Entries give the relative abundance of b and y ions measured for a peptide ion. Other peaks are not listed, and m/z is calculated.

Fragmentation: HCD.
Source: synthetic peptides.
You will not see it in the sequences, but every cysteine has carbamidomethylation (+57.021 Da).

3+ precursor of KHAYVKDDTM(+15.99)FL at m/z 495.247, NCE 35
[132.102 100] <y_1>
[266.161 33] <b_2>
[279.170 51] <y_2>
[337.198 20] <b_3>
[421.730 6] <b_7(2+)>
[479.243 4] <b_8(2+)>
[500.262 19] <b_4>
[529.767 42] <b_9(2+)>
[599.330 30] <b_5>
[603.285 27] <b_10(2+)>
[676.819 8] <b_11(2+)>
[842.452 4] <b_7>
[957.479 5] <b_8>

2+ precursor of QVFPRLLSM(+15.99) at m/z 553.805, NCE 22
[166.053 32] <y_1>
[228.134 50] <b_2>
[253.085 72] <y_2>
[366.169 9] <y_3>
[366.707 37] <y_6(2+)>
[375.203 19] <b_3>
[427.766 1] <b_7(2+)>
[440.241 31] <y_7(2+)>
[471.282 1] <b_8(2+)>
[479.253 4] <y_4>
[489.776 1] <y_8(2+)>
[628.357 1] <b_5>
[635.354 8] <y_5>
[732.407 95] <y_6>
[741.441 3] <b_6>
[854.525 14] <b_7>
[879.476 100] <y_7>
[941.557 7] <b_8>
[978.544 4] <y_8>

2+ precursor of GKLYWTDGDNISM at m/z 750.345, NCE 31
[150.058 45] <y_1>
[186.124 16] <b_2>
[237.090 100] <y_2>
[299.208 7] <b_3>
[462.271 17] <b_4>
[575.762 5] <b_10(2+)>
[632.304 7] <b_11(2+)>
[648.350 15] <b_5>
[675.820 5] <b_12(2+)>
[749.398 7] <b_6>
[751.293 1] <y_7>
[852.340 4] <y_8>
[864.425 7] <b_7>
[921.446 2] <b_8>
[1036.473 10] <b_9>
[1038.420 2] <y_9>
[1150.516 48] <b_10>
[1263.600 25] <b_11>
[1350.632 3] <b_12>

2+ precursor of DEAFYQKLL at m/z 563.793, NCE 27
[132.102 24] <y_1>
[245.077 100] <b_2>
[245.186 12] <y_2>
[316.114 73] <b_3>
[332.705 2] <y_5(2+)>
[373.281 22] <y_3>
[406.239 4] <y_6(2+)>
[441.703 5] <b_7(2+)>
[441.758 4] <y_7(2+)>
[463.182 16] <b_4>
[498.245 2] <b_8(2+)>
[501.340 14] <y_4>
[626.246 7] <b_5>
[664.403 39] <y_5>
[754.304 11] <b_6>
[811.471 27] <y_6>
[995.483 16] <b_8>